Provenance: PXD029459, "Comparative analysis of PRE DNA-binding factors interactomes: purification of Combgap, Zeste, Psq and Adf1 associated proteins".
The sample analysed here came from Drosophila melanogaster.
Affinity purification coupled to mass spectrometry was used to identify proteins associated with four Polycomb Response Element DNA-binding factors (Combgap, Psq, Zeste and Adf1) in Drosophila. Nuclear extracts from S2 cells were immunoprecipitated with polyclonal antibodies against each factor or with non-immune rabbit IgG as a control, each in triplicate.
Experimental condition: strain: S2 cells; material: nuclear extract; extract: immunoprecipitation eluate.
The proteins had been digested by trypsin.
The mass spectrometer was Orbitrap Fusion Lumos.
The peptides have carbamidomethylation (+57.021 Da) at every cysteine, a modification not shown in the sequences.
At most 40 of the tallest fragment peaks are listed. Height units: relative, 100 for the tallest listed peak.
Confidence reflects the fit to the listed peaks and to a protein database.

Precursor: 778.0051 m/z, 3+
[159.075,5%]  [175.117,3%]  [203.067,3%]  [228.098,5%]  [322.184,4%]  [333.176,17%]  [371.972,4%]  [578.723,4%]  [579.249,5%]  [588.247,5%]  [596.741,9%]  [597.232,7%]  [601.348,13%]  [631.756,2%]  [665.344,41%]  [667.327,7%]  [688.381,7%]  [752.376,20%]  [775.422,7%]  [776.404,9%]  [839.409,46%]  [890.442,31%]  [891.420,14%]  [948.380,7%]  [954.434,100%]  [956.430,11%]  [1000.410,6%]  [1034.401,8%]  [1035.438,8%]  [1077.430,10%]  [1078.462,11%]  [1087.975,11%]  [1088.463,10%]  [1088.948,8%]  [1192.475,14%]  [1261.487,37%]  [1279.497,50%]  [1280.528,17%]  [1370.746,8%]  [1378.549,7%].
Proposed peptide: ASSSTDRQDEDSVDSSPM[Oxidation]VFR
Estimated probability: 0.99
Modified residues: oxidation on M18 | Monoisotopic mass: 2330.9921 Da | Precursor mass error: +0.6 ppm | Cleavages seen: 10 of 20 | Species: Drosophila melanogaster | Order not fixed by the main ion series: A1-S2, S3-E10, P17-V19
Peak annotations:
ion	m/z
b2	159.075
y1	175.117
DS internal	203.067
b3-H2O	228.098
y2	322.184
y5²⁺	333.176
b11²⁺	596.741
y5-CH4SO	601.348
y5	665.344
y6-CH4SO	688.381
y6	752.376
y7	839.409
y8	954.434
y18-NH3²⁺	1035.438
b10	1077.430
y19-H2O²⁺	1078.462
b11	1192.475
b12-H2O	1261.487
b12	1279.497
b13	1378.549